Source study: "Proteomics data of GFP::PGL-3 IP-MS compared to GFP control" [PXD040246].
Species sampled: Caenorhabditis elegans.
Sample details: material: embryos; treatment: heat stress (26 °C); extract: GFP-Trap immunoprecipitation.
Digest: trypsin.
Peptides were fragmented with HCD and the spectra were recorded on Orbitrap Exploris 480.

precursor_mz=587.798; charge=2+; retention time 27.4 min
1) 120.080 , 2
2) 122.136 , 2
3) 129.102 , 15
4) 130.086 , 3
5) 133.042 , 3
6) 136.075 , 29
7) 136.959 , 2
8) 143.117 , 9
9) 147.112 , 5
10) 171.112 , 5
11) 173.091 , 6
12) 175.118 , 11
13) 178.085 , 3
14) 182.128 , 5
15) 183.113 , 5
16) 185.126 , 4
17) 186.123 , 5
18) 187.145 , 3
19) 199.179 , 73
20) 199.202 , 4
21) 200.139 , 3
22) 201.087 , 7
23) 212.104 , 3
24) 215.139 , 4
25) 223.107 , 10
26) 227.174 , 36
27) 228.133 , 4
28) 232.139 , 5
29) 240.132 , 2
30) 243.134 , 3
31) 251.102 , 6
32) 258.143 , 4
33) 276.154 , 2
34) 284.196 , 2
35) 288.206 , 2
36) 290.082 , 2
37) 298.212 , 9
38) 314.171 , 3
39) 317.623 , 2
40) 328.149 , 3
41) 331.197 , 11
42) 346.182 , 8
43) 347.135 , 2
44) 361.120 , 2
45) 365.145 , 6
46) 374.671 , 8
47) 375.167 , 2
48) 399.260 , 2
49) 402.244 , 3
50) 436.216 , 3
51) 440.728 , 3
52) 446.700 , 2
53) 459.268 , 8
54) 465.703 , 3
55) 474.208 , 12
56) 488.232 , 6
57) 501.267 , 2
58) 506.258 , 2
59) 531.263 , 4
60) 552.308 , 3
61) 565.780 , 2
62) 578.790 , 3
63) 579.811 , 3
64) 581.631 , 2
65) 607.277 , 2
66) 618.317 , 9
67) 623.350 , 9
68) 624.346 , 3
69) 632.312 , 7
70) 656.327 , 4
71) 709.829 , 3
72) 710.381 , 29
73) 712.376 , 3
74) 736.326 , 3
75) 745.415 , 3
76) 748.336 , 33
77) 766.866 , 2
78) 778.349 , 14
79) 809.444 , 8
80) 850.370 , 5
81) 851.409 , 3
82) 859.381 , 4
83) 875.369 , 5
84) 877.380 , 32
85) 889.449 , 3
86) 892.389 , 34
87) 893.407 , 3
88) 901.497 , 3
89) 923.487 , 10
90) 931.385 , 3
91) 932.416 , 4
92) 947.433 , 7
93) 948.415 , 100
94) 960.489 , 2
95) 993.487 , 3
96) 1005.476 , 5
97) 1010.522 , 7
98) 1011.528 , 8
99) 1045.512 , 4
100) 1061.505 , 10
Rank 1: LLAEC[Carbamidomethyl]ELNGR, probability 99%
Calculated mass: 1173.5812 Da; Taxon: Caenorhabditis elegans
Fragment annotation: y8 at 948.42, a2 at 199.18, b2 at 227.17, y6 at 748.34, y7 at 877.38, y1 at 175.12, y9 at 1061.51, b3 at 298.21, y6++ at 374.67, y3 at 346.18, y4 at 459.27, int AE at 201.09, int AE-CO at 173.09, y2 at 232.14, int LN at 228.13, y7-H2O at 859.38, int LA at 185.13, int EL-CO at 215.14, int LN-CO at 200.14, int LAE at 314.17, immonium C(cam) at 133.04, y8-NH3 at 931.39, precursor-H2O++ at 578.79, y8-H2O++ at 465.70, int EL at 243.13, int EC[Carbamidomethyl] at 290.08